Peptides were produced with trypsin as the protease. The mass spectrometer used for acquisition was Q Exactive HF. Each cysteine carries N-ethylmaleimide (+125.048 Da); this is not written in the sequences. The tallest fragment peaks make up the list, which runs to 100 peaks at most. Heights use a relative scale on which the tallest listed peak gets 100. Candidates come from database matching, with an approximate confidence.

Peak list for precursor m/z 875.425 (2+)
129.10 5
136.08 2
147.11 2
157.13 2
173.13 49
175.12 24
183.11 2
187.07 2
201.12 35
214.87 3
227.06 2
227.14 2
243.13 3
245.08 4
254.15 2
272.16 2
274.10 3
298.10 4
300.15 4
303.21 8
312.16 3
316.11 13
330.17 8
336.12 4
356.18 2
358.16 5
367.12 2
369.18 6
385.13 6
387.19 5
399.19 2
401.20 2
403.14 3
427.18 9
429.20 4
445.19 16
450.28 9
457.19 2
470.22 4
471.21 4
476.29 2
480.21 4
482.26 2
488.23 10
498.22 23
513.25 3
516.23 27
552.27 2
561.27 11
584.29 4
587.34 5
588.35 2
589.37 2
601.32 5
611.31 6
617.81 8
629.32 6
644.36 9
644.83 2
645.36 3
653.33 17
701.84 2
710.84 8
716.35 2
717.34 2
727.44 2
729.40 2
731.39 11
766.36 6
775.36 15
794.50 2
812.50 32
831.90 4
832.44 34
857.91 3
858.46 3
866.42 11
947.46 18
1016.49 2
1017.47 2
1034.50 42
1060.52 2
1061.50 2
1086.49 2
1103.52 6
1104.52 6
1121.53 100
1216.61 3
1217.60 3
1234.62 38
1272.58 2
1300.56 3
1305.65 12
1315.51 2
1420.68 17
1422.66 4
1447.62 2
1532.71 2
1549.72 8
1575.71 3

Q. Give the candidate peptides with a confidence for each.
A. SLEDALSSDTSGHFKR - almost certain, 99%

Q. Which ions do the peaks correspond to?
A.
a2 173.13
y1 175.12
b2-H2O 183.11
internal DA 187.07
b2 201.12
internal ED-H2O 227.06
internal LE 243.13
internal ED 245.08
internal ALS-H2O 254.15
internal ALS 272.16
internal EDA-H2O 298.10
internal DAL 300.15
y2 303.21
b3-H2O 312.16
internal EDA 316.11
b3 330.17
internal LED 358.16
internal DALS 387.19
b4-H2O 427.18
internal LEDA 429.20
b4 445.19
y3 450.28
a5 488.23
b5-H2O 498.22
b5 516.23
y10-H2O²⁺ 552.27
y10²⁺ 561.27
y4 587.34
b6-H2O 611.31
y11²⁺ 617.81
b6 629.32
y5 644.36
y12²⁺ 653.33
y13-H2O²⁺ 701.84
y13²⁺ 710.84
b7 716.35
y6 731.39
y14-H2O²⁺ 766.36
y14²⁺ 775.36
y15²⁺ 831.90
y7 832.44
prec-H2O²⁺ 866.42
y8 947.46
y9-H2O 1016.49
y9-NH3 1017.47
y9 1034.50
y10-H2O 1103.52
y10-NH3 1104.52
y10 1121.53
y11-H2O 1216.61
y11-H2O isotope 1217.60
y11 1234.62
b13 1300.56
y12 1305.65
y13 1420.68
y14 1549.72

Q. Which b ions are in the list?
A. b2, b3, b4, b5, b6, b7 and b13.